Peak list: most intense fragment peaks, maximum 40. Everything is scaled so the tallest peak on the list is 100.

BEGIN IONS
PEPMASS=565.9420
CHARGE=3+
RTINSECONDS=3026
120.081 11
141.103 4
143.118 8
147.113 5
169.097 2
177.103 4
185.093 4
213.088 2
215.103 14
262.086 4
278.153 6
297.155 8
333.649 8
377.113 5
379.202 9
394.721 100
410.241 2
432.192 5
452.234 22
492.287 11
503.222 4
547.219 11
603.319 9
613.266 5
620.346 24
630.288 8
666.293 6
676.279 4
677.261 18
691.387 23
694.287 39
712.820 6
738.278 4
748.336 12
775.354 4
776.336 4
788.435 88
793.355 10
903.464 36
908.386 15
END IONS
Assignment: GLNM[Oxidation]DFVDPAQITMK
How sure: very strong, 99%
Chemical formula: C73H118N18O24S2
Mass error: +2.0 ppm
Matched intensity: 91%
Bonds covered: 11 of 14
Protein match: Ribonucleoside-diphosphate reductase large subunit (RRM1, P23921)
Species: Homo sapiens
Observed mass: 1694.804 Da
Explained peaks: 120.081 immonium F | 141.103 internal PA-28 | 143.118 a2 | 147.113 y1 | 169.097 internal PA | 185.093 internal DP-28 | 213.088 internal DP | 215.103 internal VD | 262.086 internal NM[Oxidation] | 278.153 y2 | 297.155 internal PAQ | 377.113 internal NM[Oxidation]D | 379.202 y3 | 394.721 y7^2 | 410.241 internal PAQI | 432.192 b4 | 452.234 y8^2 | 492.287 y4 | 547.219 b5 | 603.319 y5-17 | 620.346 y5 | 630.288 b6-64 | 666.293 a6 | 676.279 b6-18 | 677.261 b6-17 | 691.387 y6 | 694.287 b6 | 776.336 b7-17 | 788.435 y7 | 793.355 b7 | 903.464 y8 | 908.386 b8

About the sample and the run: Source organism: Homo sapiens. Fragmented by HCD.